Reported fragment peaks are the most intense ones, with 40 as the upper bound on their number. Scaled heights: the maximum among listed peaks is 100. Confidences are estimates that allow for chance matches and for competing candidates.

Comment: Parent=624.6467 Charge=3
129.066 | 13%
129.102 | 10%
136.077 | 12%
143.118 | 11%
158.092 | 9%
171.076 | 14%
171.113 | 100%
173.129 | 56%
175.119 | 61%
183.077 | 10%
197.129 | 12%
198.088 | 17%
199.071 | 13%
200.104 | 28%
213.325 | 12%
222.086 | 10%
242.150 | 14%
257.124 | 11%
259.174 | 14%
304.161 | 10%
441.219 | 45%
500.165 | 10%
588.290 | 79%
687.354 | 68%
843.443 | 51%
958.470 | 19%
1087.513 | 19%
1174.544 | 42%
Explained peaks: {"y1": 175.119, "y2": 304.161, "y3": 441.219, "y4": 588.290, "y5": 687.354, "y7": 843.443, "y8": 958.470, "y9": 1087.513, "y10": 1174.544, "b2": 171.113, "b3": 242.150, "y1-NH3": 158.092, "a2": 143.118, "internal GA": 129.066, "internal AQ": 200.104, "internal GAQ": 257.124}
First choice: LGAQSLQSEDGVVFHER 99%
Monoisotopic mass: 1870.9173 Da; Bond coverage: 11 of 16; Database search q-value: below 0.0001; Order not shown by the fragments: L1-G2, Q4-Q7, G11-V12

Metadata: Sample from Microbacterium sp. LEw-1055. Sample conditions: strain: Viu22. Digestion: trypsin. These spectra were measured on Q Exactive HF.